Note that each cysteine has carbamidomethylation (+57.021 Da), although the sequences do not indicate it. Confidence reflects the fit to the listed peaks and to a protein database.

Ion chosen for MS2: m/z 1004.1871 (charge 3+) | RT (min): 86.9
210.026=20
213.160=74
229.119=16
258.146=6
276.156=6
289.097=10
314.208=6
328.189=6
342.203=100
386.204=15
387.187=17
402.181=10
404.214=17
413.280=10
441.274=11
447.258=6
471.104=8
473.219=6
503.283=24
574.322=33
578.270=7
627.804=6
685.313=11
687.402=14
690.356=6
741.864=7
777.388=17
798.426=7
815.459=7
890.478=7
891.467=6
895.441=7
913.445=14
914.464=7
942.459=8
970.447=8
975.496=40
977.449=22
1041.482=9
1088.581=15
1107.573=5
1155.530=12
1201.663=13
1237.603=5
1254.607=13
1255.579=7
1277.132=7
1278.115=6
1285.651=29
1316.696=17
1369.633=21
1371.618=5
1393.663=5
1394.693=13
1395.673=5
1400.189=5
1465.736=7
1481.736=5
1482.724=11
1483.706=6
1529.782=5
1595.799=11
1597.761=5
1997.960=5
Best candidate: IVEVPGGPNRNNYANVDLICQIAVQEK
How sure: very high
Precursor mass error: +1.7 ppm; Bonds covered: 15 of 26; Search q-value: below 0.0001; Precursor neutral mass: 3009.539 Da; Order taken from the database: I1-V2, P5-A14, E26-K27
Fragment assignments:
210.026=20 unknown
213.160=74 b2
229.119=16 internal-VE
258.146=6 y2-H2O
276.156=6 y2
289.097=10 internal-CQ
314.208=6 a3
328.189=6 internal-VEV
342.203=100 b3
386.204=15 y3-H2O
387.187=17 y3-NH3
402.181=10 internal-ICQ
404.214=17 y3
413.280=10 a4
441.274=11 b4
447.258=6 unknown
471.104=8 unknown
473.219=6 internal-CQIA
503.283=24 y4
574.322=33 y5
578.270=7 unknown
627.804=6 unknown
685.313=11 unknown
687.402=14 y6
690.356=6 unknown
741.864=7 unknown
777.388=17 unknown
798.426=7 y7-NH3
815.459=7 y7
890.478=7 unknown
891.467=6 unknown
895.441=7 unknown
913.445=14 unknown
914.464=7 unknown
942.459=8 unknown
970.447=8 unknown
975.496=40 y8
977.449=22 unknown
1041.482=9 unknown
1088.581=15 y9
1107.573=5 unknown
1155.530=12 unknown
1201.663=13 y10
1237.603=5 unknown
1254.607=13 unknown
1255.579=7 unknown
1277.132=7 y23-NH3(2+)
1278.115=6 unknown
1285.651=29 y23(2+)
1316.696=17 y11
1369.633=21 unknown
1371.618=5 unknown
1393.663=5 unknown
1394.693=13 unknown
1395.673=5 unknown
1400.189=5 unknown
1465.736=7 unknown
1481.736=5 b14
1482.724=11 unknown
1483.706=6 unknown
1529.782=5 y13
1595.799=11 b15
1597.761=5 unknown
1997.960=5 unknown

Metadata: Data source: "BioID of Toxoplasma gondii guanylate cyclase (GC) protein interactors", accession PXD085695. The sample under study is from Toxoplasma gondii RH. Tachyzoites grown in HFF with 160 µM biotin for 18 h, lysed in RIPA; streptavidin magnetic bead capture, stringent washes, on-bead trypsin digestion; nanoLC-MS/MS on CSH C18 (2 h gradient), Q Exactive HF. The sample: strain: RH; material: tachyzoites (purified from human foreskin fibroblasts); treatment: biotin 160 µM; time: 18 h; medium: D10 medium on human foreskin fibroblasts; extract: streptavidin pull-down of biotinylated proteins, on-bead trypsin digest. The proteins underwent trypsin digestion.